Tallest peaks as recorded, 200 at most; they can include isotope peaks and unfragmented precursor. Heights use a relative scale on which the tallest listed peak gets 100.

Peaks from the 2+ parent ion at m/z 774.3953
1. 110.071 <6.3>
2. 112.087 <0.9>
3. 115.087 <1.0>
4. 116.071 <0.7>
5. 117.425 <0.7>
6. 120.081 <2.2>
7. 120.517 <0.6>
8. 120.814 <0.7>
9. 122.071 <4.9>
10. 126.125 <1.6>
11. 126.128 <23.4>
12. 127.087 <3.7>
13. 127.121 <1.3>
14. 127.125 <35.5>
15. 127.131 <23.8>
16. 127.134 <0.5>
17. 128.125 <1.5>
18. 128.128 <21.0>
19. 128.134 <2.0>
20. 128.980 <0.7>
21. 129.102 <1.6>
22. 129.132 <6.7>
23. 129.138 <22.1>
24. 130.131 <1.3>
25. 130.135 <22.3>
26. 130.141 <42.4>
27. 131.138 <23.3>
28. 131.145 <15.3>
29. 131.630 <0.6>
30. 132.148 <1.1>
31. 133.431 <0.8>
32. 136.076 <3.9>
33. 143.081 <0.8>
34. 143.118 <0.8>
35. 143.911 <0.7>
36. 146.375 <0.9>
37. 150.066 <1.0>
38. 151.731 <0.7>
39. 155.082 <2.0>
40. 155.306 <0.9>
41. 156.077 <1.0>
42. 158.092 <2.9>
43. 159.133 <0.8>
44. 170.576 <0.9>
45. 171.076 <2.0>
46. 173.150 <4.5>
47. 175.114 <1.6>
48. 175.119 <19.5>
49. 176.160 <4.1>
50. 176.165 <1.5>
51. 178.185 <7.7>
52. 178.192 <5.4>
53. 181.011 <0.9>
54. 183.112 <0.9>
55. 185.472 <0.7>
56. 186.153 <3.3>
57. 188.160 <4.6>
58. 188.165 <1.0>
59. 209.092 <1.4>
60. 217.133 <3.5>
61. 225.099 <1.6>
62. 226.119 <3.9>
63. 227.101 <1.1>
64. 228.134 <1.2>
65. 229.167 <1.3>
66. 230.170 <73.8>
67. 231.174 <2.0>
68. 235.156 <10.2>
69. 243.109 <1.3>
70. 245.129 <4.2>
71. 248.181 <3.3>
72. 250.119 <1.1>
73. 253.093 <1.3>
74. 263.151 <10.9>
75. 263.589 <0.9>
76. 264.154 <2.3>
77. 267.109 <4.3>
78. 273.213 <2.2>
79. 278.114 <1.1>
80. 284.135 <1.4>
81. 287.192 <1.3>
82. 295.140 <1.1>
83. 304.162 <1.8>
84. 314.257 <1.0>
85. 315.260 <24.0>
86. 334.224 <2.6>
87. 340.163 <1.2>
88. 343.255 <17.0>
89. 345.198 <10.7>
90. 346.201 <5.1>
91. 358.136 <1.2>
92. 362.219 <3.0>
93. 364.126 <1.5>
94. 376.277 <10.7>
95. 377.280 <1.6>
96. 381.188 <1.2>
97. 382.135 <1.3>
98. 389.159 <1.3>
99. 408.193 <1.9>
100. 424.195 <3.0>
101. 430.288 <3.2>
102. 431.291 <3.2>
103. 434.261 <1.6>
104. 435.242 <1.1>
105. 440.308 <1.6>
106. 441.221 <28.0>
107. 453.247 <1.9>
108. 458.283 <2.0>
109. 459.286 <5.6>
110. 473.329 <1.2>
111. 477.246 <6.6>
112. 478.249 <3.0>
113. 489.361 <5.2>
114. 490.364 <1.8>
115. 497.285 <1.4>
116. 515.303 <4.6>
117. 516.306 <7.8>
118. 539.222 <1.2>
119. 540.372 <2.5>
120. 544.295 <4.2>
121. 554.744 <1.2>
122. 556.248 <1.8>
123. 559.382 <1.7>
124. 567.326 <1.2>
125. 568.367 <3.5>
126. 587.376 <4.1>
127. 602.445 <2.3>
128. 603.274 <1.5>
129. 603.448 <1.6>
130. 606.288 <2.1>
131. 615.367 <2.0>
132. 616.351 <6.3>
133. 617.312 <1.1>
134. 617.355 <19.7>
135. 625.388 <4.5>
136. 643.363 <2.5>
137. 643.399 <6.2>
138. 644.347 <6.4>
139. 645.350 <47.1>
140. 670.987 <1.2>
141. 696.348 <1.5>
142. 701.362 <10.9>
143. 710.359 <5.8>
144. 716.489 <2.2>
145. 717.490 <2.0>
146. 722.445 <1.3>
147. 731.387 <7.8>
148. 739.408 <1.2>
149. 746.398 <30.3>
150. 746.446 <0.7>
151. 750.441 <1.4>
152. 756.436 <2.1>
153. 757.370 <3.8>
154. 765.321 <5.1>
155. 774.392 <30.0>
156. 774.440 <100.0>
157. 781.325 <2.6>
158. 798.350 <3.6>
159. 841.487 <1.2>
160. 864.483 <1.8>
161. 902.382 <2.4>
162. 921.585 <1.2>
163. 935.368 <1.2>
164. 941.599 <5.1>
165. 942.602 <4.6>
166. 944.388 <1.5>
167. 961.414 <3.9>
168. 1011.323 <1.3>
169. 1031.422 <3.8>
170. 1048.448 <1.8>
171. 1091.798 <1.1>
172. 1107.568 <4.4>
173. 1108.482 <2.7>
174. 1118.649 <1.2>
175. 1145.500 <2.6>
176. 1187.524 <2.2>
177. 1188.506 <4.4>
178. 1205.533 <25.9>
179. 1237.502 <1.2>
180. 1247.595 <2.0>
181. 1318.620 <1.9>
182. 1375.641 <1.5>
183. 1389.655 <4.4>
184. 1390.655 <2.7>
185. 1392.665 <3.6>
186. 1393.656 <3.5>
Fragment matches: 175.119: y1, 304.162: y2, 441.221: y3, 556.248: y4, 798.350: y6, 961.414: y7, 1108.482: y8, 554.744: y8(2+), 1205.533: y9, 603.274: y9(2+), 343.255: b1, 440.308: b2, 587.376: b3, 750.441: b4, 864.483: b5, 1107.568: b7, 158.092: y1-NH3, 424.195: y3-NH3, 539.222: y4-NH3, 781.325: y6-NH3, 944.388: y7-NH3, 1187.524: y9-H2O, 1188.506: y9-NH3, 315.260: a1, 559.382: a3, 722.445: a4, 774.392: precursor(2+), 358.136: int. NQD, 364.126: int. DHE-H2O, 382.135: int. DHE, 408.193: int. PFY, 765.321: int. PFYNQD, 110.071: imm H, 112.087: imm R-NH3, 120.081: imm F, 136.076: imm Y, 230.170: tag ion, 126.125: reporter, 126.128: reporter, 127.121: reporter, 127.125: reporter, 127.131: reporter, 127.134: reporter, 128.125: reporter, 128.128: reporter, 128.134: reporter, 129.132: reporter, 129.138: reporter, 130.131: reporter, 130.135: reporter, 130.141: reporter, 131.138: reporter, 131.145: reporter, 132.148: reporter isotope, 231.174: tag ion isotope
Candidate: [TMT6plex]-LPFYNQDHER (very high)
Theoretical neutral mass: 1546.7731 Da
Matched intensity: 50%
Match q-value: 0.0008
Taxon: Homo sapiens
Precursor neutral mass: 1546.776 Da

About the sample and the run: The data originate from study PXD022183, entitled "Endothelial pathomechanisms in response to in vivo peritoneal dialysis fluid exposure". The sample under study is from Homo sapiens. Proteins were proteolysed with trypsin. Mass spectrometer Q Exactive, fragmentation HCD.